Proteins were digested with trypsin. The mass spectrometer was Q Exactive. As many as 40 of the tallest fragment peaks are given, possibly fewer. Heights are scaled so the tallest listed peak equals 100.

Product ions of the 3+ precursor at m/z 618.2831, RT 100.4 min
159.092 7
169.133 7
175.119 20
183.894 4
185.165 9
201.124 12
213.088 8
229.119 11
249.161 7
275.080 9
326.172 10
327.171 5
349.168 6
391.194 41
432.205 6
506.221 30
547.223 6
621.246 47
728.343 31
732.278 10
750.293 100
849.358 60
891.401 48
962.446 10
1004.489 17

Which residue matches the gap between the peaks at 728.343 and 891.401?
Peak-to-peak difference 163.058; matches tyrosine (Y), residue mass 163.063.

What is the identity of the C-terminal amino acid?
Arginine, written R.

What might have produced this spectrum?
GGC[Carbamidomethyl]KPDLYLVEDDSER
Match confidence: almost certain, 99%

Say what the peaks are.
- 175.119: y1
- 201.124: int(DL-CO)
- 213.088: int(PD)
- 229.119: int(DL)
- 275.080: b3
- 326.172: int(PDL)
- 391.194: y3
- 506.221: y4
- 621.246: y5
- 728.343: b7
- 732.278: y6-H2O
- 750.293: y6
- 849.358: y7
- 891.401: b8
- 962.446: y8
- 1004.489: b9

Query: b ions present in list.
b3, b7, b8 and b9.